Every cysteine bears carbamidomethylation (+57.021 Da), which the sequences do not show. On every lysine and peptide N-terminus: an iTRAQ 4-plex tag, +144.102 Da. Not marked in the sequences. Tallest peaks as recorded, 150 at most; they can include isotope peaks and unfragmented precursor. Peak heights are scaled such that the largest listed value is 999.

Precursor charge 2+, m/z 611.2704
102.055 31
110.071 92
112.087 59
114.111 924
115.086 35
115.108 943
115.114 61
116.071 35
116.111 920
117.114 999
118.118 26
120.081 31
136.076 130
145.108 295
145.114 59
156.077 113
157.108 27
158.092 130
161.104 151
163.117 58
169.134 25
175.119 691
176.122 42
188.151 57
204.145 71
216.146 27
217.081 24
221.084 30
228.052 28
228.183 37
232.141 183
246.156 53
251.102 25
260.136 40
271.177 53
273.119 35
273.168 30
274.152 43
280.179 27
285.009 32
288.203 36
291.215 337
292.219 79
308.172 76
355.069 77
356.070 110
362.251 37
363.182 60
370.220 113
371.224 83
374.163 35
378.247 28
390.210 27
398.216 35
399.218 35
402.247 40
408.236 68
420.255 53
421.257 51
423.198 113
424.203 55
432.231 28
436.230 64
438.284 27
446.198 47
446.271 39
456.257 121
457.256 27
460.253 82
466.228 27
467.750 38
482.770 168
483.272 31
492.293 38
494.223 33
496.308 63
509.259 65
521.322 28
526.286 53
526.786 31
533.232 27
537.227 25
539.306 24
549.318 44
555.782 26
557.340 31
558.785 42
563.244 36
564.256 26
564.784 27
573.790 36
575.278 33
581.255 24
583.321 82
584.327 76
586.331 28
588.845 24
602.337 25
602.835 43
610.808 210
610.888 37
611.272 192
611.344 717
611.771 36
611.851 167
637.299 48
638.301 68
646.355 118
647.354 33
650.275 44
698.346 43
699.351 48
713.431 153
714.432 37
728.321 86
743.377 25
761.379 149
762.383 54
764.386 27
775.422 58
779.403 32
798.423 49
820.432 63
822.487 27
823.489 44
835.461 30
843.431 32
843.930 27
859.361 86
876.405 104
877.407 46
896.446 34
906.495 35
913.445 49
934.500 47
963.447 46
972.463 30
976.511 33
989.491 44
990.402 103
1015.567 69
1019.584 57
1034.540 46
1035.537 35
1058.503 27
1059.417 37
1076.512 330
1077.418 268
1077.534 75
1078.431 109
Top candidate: SMMSSYTDR
Estimated probability: 0.98
PTMs: only the fixed ones
Molecular formula: C46[13C]3H80N13[15N]O18S2
Calculated monoisotopic mass: 1220.5287 Da
Error: -2.0 ppm
Explained intensity: 44%
Bond coverage: 5 of 8
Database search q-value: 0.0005
Protein: Protein SON (Son, Q9QX47)
Protein positions: 1108-1116
Species: Mus musculus
Measured neutral mass: 1220.526 Da
Order taken from the database: S5-D8
Annotation: y1+ 175.119 | y6+ 728.321 | y7+ 859.361 | y8+ 990.402 | b1+ 232.141 | b2+ 363.182 | b3+ 494.223 | b4+ 581.255 | y1-H2O+ 157.108 | y1-NH3+ 158.092 | y2-NH3+ 273.119 | y3-NH3+ 374.163 | y4-NH3+ 537.227 | b4-H2O+ 563.244 | b5-H2O+ 650.275 | a1+ 204.145 | a3+ 466.228 | prec++ 611.272 | R-NH3 immonium 112.087 | Y immonium 136.076 | cleaved tag 145.108 | reporter 114.111 | reporter 115.108 | reporter 115.114 | reporter 116.111 | reporter 117.114 | reporter M+1 118.118 | y1+ M+1 176.122 | prec++ M+1 611.771

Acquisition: Sample origin: Mus musculus. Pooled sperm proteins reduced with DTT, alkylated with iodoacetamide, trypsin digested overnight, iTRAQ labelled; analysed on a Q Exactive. Sample details: material: sperm; itraq mix: Cmtm4 knockout and wild type. The digesting enzyme was trypsin. Data were collected on Q Exactive.